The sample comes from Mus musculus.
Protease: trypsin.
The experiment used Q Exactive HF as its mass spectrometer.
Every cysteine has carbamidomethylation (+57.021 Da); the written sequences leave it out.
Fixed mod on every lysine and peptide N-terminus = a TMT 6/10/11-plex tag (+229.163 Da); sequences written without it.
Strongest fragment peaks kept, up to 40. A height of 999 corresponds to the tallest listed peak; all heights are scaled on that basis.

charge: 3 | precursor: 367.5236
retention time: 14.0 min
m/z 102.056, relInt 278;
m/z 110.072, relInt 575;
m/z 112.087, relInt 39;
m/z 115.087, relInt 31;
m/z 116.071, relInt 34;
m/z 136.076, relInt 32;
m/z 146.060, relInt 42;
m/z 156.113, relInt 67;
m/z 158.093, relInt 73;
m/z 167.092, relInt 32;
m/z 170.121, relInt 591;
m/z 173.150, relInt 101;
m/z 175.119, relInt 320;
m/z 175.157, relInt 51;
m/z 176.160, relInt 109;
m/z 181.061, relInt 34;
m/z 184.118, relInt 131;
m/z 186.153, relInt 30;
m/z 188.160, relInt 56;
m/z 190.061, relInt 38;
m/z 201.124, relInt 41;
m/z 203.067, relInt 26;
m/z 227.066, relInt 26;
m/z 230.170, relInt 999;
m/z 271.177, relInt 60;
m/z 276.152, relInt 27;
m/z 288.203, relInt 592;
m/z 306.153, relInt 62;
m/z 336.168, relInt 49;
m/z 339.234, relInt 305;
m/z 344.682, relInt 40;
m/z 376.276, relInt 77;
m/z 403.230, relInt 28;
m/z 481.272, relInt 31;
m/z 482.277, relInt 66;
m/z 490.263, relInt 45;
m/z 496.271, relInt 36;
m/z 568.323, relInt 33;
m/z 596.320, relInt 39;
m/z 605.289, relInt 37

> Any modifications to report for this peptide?
None.

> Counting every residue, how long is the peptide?
7 residues.

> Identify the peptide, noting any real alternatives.
HEDSDIR [99%]

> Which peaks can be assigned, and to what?
175.12	y1 +R
288.20	y2 +I
403.23	y3 +D
490.26	y4 +S
605.29	y5 +D
184.12	b1++ +H
496.27	b2 +E
306.15	b3++ +D
158.09	y1-NH3
271.18	y2-NH3
339.23	a1
203.07	DS internal
102.06	Imm-E
110.07	Imm-H
112.09	Imm-R-NH3
230.17	tag ion

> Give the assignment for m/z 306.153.
The ion at m/z 306.153 is b3++, corresponding to the first 3 residues (HED), charge 2+.

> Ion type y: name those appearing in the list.
y1, y2, y3, y4 and y5.

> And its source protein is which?
Beta-glucuronidase (Gusb, P12265), residues 347 to 353.

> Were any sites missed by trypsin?
Missed sites: 0.